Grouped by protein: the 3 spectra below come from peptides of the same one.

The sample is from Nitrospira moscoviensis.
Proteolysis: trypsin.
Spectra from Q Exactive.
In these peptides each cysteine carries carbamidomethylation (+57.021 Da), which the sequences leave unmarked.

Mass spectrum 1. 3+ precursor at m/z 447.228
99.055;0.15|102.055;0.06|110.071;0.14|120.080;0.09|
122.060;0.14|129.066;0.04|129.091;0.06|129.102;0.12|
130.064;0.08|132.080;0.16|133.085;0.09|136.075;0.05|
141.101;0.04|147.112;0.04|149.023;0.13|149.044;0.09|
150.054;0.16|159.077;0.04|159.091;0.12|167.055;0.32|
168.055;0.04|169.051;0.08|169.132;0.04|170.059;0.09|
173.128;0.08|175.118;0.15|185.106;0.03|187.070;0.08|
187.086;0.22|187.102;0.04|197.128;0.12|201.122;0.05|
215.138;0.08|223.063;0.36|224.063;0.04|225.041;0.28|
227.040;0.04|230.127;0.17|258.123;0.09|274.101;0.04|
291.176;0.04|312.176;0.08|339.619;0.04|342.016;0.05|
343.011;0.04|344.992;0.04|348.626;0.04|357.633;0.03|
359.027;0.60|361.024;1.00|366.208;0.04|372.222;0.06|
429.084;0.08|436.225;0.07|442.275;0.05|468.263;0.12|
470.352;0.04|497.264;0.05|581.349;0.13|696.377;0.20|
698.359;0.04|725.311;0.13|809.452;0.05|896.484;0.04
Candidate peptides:
1. AWADSLDLK[Formyl]HR, 90%
Identified fragments:
99.055;0.15 unassigned|102.055;0.06 unassigned|110.071;0.14 imm. H|120.080;0.09 unassigned|
122.060;0.14 unassigned|129.066;0.04 unassigned|129.091;0.06 unassigned|129.102;0.12 unassigned|
130.064;0.08 unassigned|132.080;0.16 unassigned|133.085;0.09 unassigned|136.075;0.05 unassigned|
141.101;0.04 unassigned|147.112;0.04 unassigned|149.023;0.13 unassigned|149.044;0.09 unassigned|
150.054;0.16 unassigned|159.077;0.04 unassigned|159.091;0.12 imm. W|167.055;0.32 unassigned|
168.055;0.04 unassigned|169.051;0.08 unassigned|169.132;0.04 unassigned|170.059;0.09 unassigned|
173.128;0.08 unassigned|175.118;0.15 y1|185.106;0.03 unassigned|187.070;0.08 unassigned|
187.086;0.22 unassigned|187.102;0.04 unassigned|197.128;0.12 unassigned|201.122;0.05 unassigned|
215.138;0.08 unassigned|223.063;0.36 unassigned|224.063;0.04 unassigned|225.041;0.28 unassigned|
227.040;0.04 unassigned|230.127;0.17 a2|258.123;0.09 b2|274.101;0.04 unassigned|
291.176;0.04 y4++|312.176;0.08 y2|339.619;0.04 unassigned|342.016;0.05 unassigned|
343.011;0.04 unassigned|344.992;0.04 unassigned|348.626;0.04 unassigned|357.633;0.03 unassigned|
359.027;0.60 unassigned|361.024;1.00 unassigned|366.208;0.04 unassigned|372.222;0.06 unassigned|
429.084;0.08 unassigned|436.225;0.07 unassigned|442.275;0.05 unassigned|468.263;0.12 y3|
470.352;0.04 unassigned|497.264;0.05 y8-H2O++|581.349;0.13 y4|696.377;0.20 y5|
698.359;0.04 unassigned|725.311;0.13 unassigned|809.452;0.05 y6|896.484;0.04 y7

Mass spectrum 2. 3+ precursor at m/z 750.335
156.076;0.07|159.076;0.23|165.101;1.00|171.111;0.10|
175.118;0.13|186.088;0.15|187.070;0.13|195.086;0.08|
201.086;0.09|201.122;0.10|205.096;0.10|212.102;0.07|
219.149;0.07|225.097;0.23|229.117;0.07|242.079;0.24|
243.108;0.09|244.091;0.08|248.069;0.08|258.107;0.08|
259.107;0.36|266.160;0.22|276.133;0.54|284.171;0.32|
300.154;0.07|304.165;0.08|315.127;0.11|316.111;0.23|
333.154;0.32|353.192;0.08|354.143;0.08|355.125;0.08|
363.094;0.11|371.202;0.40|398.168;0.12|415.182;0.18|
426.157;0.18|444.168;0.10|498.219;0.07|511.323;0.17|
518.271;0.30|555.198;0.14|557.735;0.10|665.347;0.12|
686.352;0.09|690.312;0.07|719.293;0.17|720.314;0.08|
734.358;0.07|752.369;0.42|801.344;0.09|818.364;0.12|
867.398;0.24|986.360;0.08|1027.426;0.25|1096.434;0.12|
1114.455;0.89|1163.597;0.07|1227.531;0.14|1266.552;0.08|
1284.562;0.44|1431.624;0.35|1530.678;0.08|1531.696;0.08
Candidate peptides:
1. FQGAN[Deamidated]AEVFGISCDSFFSHK, 95%
Identified fragments:
156.076;0.07 unassigned|159.076;0.23 internal AN[Deamidated]-CO|165.101;1.00 unassigned|171.111;0.10 internal GI|
175.118;0.13 unassigned|186.088;0.15 internal QG|187.070;0.13 internal AN[Deamidated]|195.086;0.08 unassigned|
201.086;0.09 internal AE|201.122;0.10 internal IS|205.096;0.10 internal FG|212.102;0.07 unassigned|
219.149;0.07 unassigned|225.097;0.23 internal SH|229.117;0.07 internal EV|242.079;0.24 unassigned|
243.108;0.09 unassigned|244.091;0.08 internal GAN[Deamidated]|248.069;0.08 internal SC|258.107;0.08 internal AN[Deamidated]A|
259.107;0.36 b2-NH3|266.160;0.22 y2-H2O|276.133;0.54 b2|284.171;0.32 y2|
300.154;0.07 internal AEV|304.165;0.08 internal VFG|315.127;0.11 internal GAN[Deamidated]A|316.111;0.23 internal N[Deamidated]AE|
333.154;0.32 b3|353.192;0.08 y3-H2O|354.143;0.08 unassigned|355.125;0.08 unassigned|
363.094;0.11 internal SCD|371.202;0.40 y3|398.168;0.12 unassigned|415.182;0.18 internal N[Deamidated]AEV|
426.157;0.18 unassigned|444.168;0.10 unassigned|498.219;0.07 unassigned|511.323;0.17 unassigned|
518.271;0.30 y4|555.198;0.14 unassigned|557.735;0.10 y9++|665.347;0.12 unassigned|
686.352;0.09 unassigned|690.312;0.07 unassigned|719.293;0.17 b7|720.314;0.08 unassigned|
734.358;0.07 y6-H2O|752.369;0.42 y6|801.344;0.09 b8-NH3|818.364;0.12 b8|
867.398;0.24 y7|986.360;0.08 unassigned|1027.426;0.25 y8|1096.434;0.12 y9-H2O|
1114.455;0.89 y9|1163.597;0.07 unassigned|1227.531;0.14 y10|1266.552;0.08 y11-H2O|
1284.562;0.44 y11|1431.624;0.35 y12|1530.678;0.08 unassigned|1531.696;0.08 unassigned

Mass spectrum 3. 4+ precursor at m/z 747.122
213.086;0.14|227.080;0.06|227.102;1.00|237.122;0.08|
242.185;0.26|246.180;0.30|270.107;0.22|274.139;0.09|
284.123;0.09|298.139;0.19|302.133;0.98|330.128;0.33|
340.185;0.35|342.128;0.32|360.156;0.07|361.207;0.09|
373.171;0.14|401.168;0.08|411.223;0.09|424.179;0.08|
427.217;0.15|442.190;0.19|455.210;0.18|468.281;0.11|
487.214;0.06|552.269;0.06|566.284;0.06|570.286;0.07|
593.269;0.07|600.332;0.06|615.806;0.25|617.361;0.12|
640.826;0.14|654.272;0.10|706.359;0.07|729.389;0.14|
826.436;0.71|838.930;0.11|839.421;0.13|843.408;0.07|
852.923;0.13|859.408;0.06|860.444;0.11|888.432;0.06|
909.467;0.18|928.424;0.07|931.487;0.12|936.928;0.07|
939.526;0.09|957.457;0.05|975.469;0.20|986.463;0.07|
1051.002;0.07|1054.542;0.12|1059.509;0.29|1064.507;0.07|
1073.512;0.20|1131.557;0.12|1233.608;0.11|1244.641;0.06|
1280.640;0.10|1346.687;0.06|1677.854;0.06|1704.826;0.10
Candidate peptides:
1. SDVAPEIKPGDTAPDFTLK[Formyl]DQDQKDVK, 90%
Identified fragments:
213.086;0.14 unassigned|227.080;0.06 unassigned|227.102;1.00 unassigned|237.122;0.08 unassigned|
242.185;0.26 unassigned|246.180;0.30 y2|270.107;0.22 internal PGD|274.139;0.09 a3|
284.123;0.09 b3-H2O|298.139;0.19 internal APE|302.133;0.98 b3|330.128;0.33 unassigned|
340.185;0.35 internal PEI|342.128;0.32 unassigned|360.156;0.07 internal PDF|361.207;0.09 y3|
373.171;0.14 b4|401.168;0.08 unassigned|411.223;0.09 internal APEI|424.179;0.08 unassigned|
427.217;0.15 unassigned|442.190;0.19 internal PGDTA|455.210;0.18 unassigned|468.281;0.11 internal PEIK|
487.214;0.06 internal DQKD|552.269;0.06 unassigned|566.284;0.06 y9++|570.286;0.07 unassigned|
593.269;0.07 unassigned|600.332;0.06 y5-NH3|615.806;0.25 unassigned|617.361;0.12 y5|
640.826;0.14 unassigned|654.272;0.10 unassigned|706.359;0.07 unassigned|729.389;0.14 unassigned|
826.436;0.71 unassigned|838.930;0.11 unassigned|839.421;0.13 y22+++|843.408;0.07 y7-NH3|
852.923;0.13 y14++|859.408;0.06 unassigned|860.444;0.11 y7|888.432;0.06 y15++|
909.467;0.18 unassigned|928.424;0.07 unassigned|931.487;0.12 unassigned|936.928;0.07 unassigned|
939.526;0.09 unassigned|957.457;0.05 y8-H2O|975.469;0.20 y8|986.463;0.07 unassigned|
1051.002;0.07 unassigned|1054.542;0.12 unassigned|1059.509;0.29 unassigned|1064.507;0.07 y19-H2O++|
1073.512;0.20 y19++|1131.557;0.12 y9|1233.608;0.11 unassigned|1244.641;0.06 y10|
1280.640;0.10 unassigned|1346.687;0.06 unassigned|1677.854;0.06 unassigned|1704.826;0.10 y14

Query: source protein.
Peroxiredoxin (bcp2, A0A0K2GIB3).

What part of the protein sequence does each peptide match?
SDVAPEIKPGDTAPDFTLKDQDQKDVK (2-28), FQGANAEVFGISCDSFFSHK (65-84), AWADSLDLKHR (85-95).

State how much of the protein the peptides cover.
37% coverage, from 58 of 156 residues.